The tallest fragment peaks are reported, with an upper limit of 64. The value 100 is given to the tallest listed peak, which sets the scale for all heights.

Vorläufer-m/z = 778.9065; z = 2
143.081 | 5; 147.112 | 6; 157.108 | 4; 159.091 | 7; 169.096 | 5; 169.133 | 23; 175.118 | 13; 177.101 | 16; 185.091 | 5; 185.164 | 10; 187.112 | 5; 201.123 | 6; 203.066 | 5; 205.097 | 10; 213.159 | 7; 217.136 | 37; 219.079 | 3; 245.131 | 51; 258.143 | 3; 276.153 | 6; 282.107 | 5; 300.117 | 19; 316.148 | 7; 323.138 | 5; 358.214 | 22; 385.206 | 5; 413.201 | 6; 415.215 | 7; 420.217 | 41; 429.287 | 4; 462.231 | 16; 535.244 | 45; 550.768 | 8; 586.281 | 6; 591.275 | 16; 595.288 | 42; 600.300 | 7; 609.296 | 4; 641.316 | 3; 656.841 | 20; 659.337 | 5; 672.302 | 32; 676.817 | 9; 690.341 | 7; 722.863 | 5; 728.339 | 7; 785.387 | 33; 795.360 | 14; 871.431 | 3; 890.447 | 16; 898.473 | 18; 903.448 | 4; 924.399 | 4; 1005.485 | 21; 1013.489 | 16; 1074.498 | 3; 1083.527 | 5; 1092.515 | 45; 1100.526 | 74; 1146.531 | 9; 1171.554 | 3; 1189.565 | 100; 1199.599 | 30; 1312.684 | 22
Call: LMLVSDILHN(deam)SSAR - very likely, 85%; or LMLVSDIIHN(deam)SSAR - long shot, 10%
The I/L forms fit the peaks equally well.
Mods: deamidation on N10
Calculated monoisotopic mass: 1555.8028 Da
Residues the ladder does not order: L1-M2, S11-A13
Peak annotations, assuming the first:
143.081 | 5 "unknown"; 147.112 | 6 "unknown"; 157.108 | 4 "y1-H2O"; 159.091 | 7 "unknown"; 169.096 | 5 "unknown"; 169.133 | 23 "unknown"; 175.118 | 13 "y1"; 177.101 | 16 "unknown"; 185.091 | 5 "unknown"; 185.164 | 10 "LV-CO internal"; 187.112 | 5 "unknown"; 201.123 | 6 "unknown"; 203.066 | 5 "SD internal"; 205.097 | 10 "unknown"; 213.159 | 7 "LV internal"; 217.136 | 37 "a2"; 219.079 | 3 "unknown"; 245.131 | 51 "b2"; 258.143 | 3 "unknown"; 276.153 | 6 "unknown"; 282.107 | 5 "unknown"; 300.117 | 19 "unknown"; 316.148 | 7 "SDI internal"; 323.138 | 5 "unknown"; 358.214 | 22 "b3"; 385.206 | 5 "unknown"; 413.201 | 6 "unknown"; 415.215 | 7 "LVSD internal"; 420.217 | 41 "y4"; 429.287 | 4 "unknown"; 462.231 | 16 "unknown"; 535.244 | 45 "y5"; 550.768 | 8 "y10 2+"; 586.281 | 6 "unknown"; 591.275 | 16 "unknown"; 595.288 | 42 "unknown"; 600.300 | 7 "y11 2+"; 609.296 | 4 "unknown"; 641.316 | 3 "unknown"; 656.841 | 20 "y12 2+"; 659.337 | 5 "b6"; 672.302 | 32 "y6"; 676.817 | 9 "unknown"; 690.341 | 7 "unknown"; 722.863 | 5 "unknown"; 728.339 | 7 "unknown"; 785.387 | 33 "y7"; 795.360 | 14 "unknown"; 871.431 | 3 "unknown"; 890.447 | 16 "unknown"; 898.473 | 18 "y8"; 903.448 | 4 "unknown"; 924.399 | 4 "unknown"; 1005.485 | 21 "unknown"; 1013.489 | 16 "y9"; 1074.498 | 3 "unknown"; 1083.527 | 5 "unknown"; 1092.515 | 45 "unknown"; 1100.526 | 74 "y10"; 1146.531 | 9 "unknown"; 1171.554 | 3 "unknown"; 1189.565 | 100 "unknown"; 1199.599 | 30 "y11"; 1312.684 | 22 "y12"

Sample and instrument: Sample source (organism): Arabidopsis thaliana. The peptides come from proteins digested with trypsin.